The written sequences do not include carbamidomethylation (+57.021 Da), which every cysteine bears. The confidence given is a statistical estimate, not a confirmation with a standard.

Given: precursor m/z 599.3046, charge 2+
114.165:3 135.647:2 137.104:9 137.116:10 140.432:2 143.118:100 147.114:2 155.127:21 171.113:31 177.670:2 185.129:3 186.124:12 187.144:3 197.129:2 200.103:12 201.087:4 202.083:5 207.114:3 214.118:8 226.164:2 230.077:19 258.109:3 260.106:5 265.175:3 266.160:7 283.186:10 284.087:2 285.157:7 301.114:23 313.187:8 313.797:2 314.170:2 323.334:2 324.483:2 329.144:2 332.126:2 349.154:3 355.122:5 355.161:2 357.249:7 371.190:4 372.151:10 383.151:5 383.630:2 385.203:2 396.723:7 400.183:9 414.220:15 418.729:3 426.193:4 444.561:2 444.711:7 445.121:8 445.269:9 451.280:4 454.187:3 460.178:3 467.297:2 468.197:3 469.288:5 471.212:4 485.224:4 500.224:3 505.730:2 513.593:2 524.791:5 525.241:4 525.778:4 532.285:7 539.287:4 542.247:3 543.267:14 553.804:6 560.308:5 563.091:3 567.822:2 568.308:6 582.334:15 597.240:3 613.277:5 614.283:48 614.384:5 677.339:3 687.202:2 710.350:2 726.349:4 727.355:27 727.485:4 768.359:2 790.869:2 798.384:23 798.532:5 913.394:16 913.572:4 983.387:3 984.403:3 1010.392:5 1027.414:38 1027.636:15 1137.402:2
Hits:
1. AVNDAIAEMQK[+8.0142] (very high, 99%)
Mods: a heavy SILAC label on K11
Calculated monoisotopic mass: 1196.5951 Da
Backbone bonds with an ion: 8 of 10
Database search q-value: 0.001
Measured neutral mass: 1196.595 Da
Peak assignments: 137.12: y1-H2O; 143.12: a2; 155.13: y1; 171.11: b2; 265.18: y2-H2O; 266.16: y2-NH3; 283.19: y2; 285.16: b3; 301.11: internal-NDA; 314.17: internal-IAE; 329.14: internal-VND; 332.13: internal-AEM; 371.19: internal-DAIA; 383.15: b4-NH3; 385.20: internal-AIAE; 400.18: b4; 414.22: y3; 454.19: b5-NH3; 471.21: b5; 505.73: y9-NH3++; 543.27: y4

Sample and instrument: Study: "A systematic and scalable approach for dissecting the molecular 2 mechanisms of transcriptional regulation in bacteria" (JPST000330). The sample material stems from Escherichia coli. Digestion was done with trypsin. Fragmentation was carried out by HCD, with LTQ Orbitrap Elite as the instrument.